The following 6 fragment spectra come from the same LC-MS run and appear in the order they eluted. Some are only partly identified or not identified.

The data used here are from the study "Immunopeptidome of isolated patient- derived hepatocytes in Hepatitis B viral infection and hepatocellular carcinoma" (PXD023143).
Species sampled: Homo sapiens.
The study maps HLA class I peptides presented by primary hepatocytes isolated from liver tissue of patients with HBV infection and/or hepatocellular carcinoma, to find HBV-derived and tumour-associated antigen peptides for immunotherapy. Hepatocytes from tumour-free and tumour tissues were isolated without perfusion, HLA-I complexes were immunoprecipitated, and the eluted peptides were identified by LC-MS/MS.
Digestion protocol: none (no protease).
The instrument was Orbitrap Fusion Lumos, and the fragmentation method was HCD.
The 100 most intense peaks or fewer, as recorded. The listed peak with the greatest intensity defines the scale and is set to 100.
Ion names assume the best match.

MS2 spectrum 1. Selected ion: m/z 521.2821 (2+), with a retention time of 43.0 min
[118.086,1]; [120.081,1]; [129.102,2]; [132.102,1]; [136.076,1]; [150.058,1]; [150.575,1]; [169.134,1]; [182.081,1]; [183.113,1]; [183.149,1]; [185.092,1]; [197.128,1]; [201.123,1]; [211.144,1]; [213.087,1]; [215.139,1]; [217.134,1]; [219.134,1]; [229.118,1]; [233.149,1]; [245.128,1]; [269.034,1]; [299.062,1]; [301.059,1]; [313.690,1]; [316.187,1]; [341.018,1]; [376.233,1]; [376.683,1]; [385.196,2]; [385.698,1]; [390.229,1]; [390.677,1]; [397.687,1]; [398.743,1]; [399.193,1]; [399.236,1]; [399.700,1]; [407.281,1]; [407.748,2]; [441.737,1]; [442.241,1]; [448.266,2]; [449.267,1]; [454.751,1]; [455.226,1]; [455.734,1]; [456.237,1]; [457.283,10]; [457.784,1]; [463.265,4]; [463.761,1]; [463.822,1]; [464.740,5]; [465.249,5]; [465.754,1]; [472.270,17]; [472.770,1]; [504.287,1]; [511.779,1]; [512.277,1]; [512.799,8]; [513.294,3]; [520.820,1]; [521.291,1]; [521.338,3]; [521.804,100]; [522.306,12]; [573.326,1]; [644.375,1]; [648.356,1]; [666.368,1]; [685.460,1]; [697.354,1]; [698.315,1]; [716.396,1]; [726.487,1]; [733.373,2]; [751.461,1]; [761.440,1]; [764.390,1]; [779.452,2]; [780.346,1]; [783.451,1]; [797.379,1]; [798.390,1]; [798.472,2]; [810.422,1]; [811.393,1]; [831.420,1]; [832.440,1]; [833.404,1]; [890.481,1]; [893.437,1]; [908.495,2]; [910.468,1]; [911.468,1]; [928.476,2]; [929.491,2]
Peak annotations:
132.102	y1
183.149	a2
211.144	b2
397.687	b7-NH3 2+
455.734	b8 2+
456.237	b8 2+ 13C
464.740	y8 2+
512.277	precursor-H2O 2+
716.396	y6
811.393	b7
831.420	y7
893.437	b8-NH3
910.468	b8
911.468	b8 13C
928.476	y8
Top hit: IPDNKDQVI, 70% / something else, 30%
Precursor neutral mass: 1040.550 Da

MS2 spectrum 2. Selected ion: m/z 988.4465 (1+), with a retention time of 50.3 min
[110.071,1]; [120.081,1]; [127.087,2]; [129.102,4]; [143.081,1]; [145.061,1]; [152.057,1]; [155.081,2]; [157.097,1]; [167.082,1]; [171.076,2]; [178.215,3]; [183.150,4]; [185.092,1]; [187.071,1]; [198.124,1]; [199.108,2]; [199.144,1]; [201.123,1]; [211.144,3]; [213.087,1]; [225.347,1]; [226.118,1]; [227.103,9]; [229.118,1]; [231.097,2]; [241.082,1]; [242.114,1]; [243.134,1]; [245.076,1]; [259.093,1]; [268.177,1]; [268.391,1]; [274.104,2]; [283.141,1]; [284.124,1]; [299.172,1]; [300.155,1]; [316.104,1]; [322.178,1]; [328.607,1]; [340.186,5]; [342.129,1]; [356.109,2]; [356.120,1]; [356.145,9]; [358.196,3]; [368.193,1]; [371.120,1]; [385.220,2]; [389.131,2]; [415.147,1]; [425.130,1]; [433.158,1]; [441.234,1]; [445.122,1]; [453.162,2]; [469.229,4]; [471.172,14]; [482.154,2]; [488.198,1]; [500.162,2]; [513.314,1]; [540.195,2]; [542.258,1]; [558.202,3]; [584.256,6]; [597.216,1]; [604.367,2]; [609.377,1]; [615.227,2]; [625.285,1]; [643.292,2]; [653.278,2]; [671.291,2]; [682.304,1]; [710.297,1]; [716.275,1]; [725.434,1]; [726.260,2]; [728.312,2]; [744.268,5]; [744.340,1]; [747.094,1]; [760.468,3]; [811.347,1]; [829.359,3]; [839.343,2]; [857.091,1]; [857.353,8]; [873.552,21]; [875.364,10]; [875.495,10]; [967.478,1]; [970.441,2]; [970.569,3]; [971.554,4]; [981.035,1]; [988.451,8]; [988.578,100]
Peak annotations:
183.150	a2
211.144	b2
243.134	y2-H2O
274.104	internal-SGE
300.155	y3-H2O
340.186	b3
356.145	internal-PEE
389.131	internal-EDSG
441.234	a4
469.229	b4
471.172	internal-PEED
558.202	internal-PEEDS
584.256	b5
615.227	internal-PEEDSG
643.292	a6
653.278	b6-H2O
671.291	b6
710.297	b7-H2O
728.312	b7
829.359	a8
839.343	b8-H2O
857.353	b8
875.364	y8
970.441	precursor-H2O
988.451	precursor
Top hit: LPEEDSGEL, 99%
Formula: C41H65N9O19 | Backbone bonds with an ion: 8 of 8 | Organism: Homo sapiens | Precursor neutral mass: 987.439 Da

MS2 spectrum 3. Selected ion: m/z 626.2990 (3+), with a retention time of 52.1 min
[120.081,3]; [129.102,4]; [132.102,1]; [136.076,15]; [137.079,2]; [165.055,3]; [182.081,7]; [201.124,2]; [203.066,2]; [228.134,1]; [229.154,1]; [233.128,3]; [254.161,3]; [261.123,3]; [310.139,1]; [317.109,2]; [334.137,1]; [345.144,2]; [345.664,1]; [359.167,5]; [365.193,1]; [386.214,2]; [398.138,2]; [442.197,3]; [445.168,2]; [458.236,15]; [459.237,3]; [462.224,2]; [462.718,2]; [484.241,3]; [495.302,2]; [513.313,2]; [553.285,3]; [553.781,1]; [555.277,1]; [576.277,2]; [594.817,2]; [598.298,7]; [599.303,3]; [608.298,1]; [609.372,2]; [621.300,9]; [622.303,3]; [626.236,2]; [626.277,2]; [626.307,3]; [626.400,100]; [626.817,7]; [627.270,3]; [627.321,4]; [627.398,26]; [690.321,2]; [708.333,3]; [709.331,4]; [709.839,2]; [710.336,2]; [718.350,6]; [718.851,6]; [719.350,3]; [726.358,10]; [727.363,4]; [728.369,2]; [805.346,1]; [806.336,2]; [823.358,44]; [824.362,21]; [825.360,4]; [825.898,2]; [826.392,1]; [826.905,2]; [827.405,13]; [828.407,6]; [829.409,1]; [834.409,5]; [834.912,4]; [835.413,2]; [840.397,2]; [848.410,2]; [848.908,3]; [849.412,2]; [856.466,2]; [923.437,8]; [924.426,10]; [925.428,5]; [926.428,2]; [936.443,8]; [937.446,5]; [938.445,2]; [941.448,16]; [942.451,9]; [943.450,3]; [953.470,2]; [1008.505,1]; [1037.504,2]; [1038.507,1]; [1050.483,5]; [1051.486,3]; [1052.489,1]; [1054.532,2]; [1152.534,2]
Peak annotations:
136.076	Imm-Y
137.079	Imm-Y 13C
182.081	y1
203.066	internal-SD
228.134	internal-LN
233.128	internal-PY-CO
254.161	internal-RP
261.123	internal-PY
345.144	y2
345.664	b6-H2O 2+
359.167	b3
386.214	internal-TQR
442.197	y3
458.236	b4
459.237	b4 13C
462.224	y7-H2O 2+
462.718	y7-NH3 2+
598.298	y4
599.303	y4 13C
621.300	b5
622.303	b5 13C
690.321	b6-H2O
708.333	b6
709.331	y5-NH3
710.336	y5-NH3 13C
718.350	b12 2+
718.851	b12 2+ 13C
719.350	b12 2+ 13C2
726.358	y5
727.363	y5 13C
728.369	y5 13C2
805.346	b7-H2O
806.336	b7-NH3
823.358	b7
824.362	b7 13C
825.360	b7 13C2
827.405	y6
828.407	y6 13C
829.409	y6 13C2
848.410	b14 2+
848.908	b14 2+ 13C
849.412	b14 2+ 13C2
923.437	y7-H2O
924.426	y7-NH3
925.428	y7-NH3 13C
926.428	y7-NH3 13C2
936.443	b8
937.446	b8 13C
938.445	b8 13C2
941.448	y7
942.451	y7 13C
943.450	y7 13C2
1037.504	y8-NH3
1038.507	y8-NH3 13C
1050.483	b9
1051.486	b9 13C
1052.489	b9 13C2
1054.532	y8
1152.534	y9-NH3
Top hit: RSDVYSDLNTQRPYY, 99%
Formula: C82H121N23O28 | Backbone bonds with an ion: 12 of 14 | Organism: Homo sapiens | Precursor neutral mass: 1875.875 Da

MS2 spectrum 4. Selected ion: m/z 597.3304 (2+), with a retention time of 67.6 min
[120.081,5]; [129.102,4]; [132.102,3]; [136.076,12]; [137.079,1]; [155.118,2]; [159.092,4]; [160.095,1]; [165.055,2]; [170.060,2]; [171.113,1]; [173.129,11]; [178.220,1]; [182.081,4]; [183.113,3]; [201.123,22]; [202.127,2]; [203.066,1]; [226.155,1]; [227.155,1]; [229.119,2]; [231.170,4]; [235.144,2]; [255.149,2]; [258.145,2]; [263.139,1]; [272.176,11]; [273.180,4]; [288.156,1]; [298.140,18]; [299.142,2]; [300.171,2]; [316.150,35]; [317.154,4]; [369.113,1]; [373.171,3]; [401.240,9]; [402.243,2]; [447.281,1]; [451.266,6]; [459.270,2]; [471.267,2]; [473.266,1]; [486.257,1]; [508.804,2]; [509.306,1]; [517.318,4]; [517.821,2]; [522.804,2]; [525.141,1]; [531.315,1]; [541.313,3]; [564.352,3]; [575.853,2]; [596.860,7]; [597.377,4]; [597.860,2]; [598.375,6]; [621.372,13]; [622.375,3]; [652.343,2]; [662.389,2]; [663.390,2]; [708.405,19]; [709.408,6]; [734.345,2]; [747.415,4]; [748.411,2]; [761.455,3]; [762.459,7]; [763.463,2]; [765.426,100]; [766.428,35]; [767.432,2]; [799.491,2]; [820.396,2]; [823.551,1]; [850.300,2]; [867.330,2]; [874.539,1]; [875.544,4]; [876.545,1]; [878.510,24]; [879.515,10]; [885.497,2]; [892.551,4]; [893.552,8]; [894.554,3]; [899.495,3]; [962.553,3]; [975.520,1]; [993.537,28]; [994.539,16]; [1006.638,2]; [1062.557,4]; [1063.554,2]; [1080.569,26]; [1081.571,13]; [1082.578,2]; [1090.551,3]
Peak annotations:
132.102	y1
136.076	Imm-Y
137.079	Imm-Y 13C
171.113	internal-IG
173.129	a2
183.113	b2-H2O
201.123	b2
202.127	b2 13C
203.066	internal-SD
229.119	internal-DI
258.145	internal-IGS
288.156	a3
298.140	b3-H2O
299.142	b3-H2O 13C
316.150	b3
317.154	b3 13C
373.171	internal-SDIG
451.266	y3
486.257	b5
564.352	y4
621.372	y5
622.375	y5 13C
708.405	y6
709.408	y6 13C
747.415	y7-H2O
765.426	y7
766.428	y7 13C
767.432	y7 13C2
878.510	y8
879.515	y8 13C
899.495	b9
975.520	y9-H2O
993.537	y9
994.539	y9 13C
1062.557	b10
1063.554	b10 13C
1080.569	y10
1081.571	y10 13C
1082.578	y10 13C2
Top hit: LSDIGSGIRYL, 99%
Formula: C53H88N14O17 | Backbone bonds with an ion: 10 of 10 | Organism: Homo sapiens | Precursor neutral mass: 1192.646 Da

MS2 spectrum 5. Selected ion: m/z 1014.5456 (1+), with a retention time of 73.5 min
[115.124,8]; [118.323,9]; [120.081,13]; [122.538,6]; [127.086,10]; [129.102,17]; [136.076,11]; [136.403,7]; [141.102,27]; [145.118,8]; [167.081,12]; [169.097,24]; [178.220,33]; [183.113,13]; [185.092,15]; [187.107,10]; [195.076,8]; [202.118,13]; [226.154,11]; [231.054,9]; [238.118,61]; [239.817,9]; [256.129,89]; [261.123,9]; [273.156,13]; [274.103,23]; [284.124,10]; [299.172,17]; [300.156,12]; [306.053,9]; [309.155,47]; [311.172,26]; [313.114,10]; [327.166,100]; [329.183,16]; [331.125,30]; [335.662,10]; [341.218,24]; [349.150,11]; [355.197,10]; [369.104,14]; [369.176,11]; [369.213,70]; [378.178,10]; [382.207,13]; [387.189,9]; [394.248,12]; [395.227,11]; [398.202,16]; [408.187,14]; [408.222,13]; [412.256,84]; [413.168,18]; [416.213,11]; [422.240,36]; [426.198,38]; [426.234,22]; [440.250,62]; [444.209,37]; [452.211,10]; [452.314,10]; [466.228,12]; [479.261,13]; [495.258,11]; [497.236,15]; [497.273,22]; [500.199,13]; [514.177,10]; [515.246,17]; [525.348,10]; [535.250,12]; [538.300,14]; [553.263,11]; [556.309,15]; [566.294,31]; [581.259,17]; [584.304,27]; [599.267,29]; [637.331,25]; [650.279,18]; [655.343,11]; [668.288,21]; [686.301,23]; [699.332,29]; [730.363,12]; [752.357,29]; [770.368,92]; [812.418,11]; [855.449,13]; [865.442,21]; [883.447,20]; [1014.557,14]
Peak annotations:
141.102	a2
169.097	b2
256.129	b3
274.103	internal-SAD
299.172	a4
300.156	internal-ADL
327.166	b4
329.183	internal-SALG
331.125	internal-GSAD
369.213	internal-PSAL
387.189	internal-SADL
412.256	a5
422.240	b5-H2O
426.234	internal-PSALG
440.250	b5
479.261	b6-H2O
497.273	b6
556.309	a7
566.294	b7-H2O
584.304	b7
637.331	b8-H2O
655.343	b8
752.357	b9-H2O
770.368	b9
865.442	b10-H2O
883.447	b10
Top hit: APSALGSADLL, 99%
Formula: C44H75N11O16 | Backbone bonds with an ion: 9 of 10 | Organism: Homo sapiens | Precursor neutral mass: 1013.538 Da

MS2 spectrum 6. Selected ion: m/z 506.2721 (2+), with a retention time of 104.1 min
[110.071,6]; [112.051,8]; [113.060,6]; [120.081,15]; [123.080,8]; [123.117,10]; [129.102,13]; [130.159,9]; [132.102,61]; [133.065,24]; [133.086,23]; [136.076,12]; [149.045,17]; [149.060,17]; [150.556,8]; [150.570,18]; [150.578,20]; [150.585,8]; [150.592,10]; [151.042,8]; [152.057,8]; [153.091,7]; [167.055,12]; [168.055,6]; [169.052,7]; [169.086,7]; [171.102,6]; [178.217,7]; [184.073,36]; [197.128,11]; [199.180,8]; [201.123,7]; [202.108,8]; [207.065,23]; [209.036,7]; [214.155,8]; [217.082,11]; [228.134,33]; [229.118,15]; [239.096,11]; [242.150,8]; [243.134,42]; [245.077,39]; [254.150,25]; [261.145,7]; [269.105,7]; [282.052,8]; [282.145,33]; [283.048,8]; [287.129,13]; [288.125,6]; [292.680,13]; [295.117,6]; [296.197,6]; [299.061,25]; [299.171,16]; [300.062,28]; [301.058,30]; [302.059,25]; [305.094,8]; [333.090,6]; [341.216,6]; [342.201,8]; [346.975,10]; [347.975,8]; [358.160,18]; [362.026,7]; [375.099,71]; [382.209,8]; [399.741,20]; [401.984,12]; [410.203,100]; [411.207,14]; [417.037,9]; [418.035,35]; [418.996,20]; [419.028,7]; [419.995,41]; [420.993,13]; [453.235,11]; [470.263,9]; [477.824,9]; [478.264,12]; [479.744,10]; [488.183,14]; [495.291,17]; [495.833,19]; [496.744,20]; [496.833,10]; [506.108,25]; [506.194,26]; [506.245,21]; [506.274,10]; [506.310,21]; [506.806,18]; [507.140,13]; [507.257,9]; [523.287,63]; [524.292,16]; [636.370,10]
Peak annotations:
132.102	y1
243.134	y2-H2O
254.150	a3
261.145	y2
282.145	b3
299.171	internal-AVQ
341.216	internal-VQI
342.201	internal-ILD
358.160	y3-H2O
382.209	a4
410.203	b4
411.207	b4 13C
470.263	internal-QILD
495.291	a5
506.274	precursor 2+
523.287	b5
524.292	b5 13C
636.370	b6
Top hit: (pyro)-QAVQILDEL, 99%
Formula: C45H74N10O16 | Backbone bonds with an ion: 6 of 8 | Organism: Homo sapiens | Precursor neutral mass: 1010.530 Da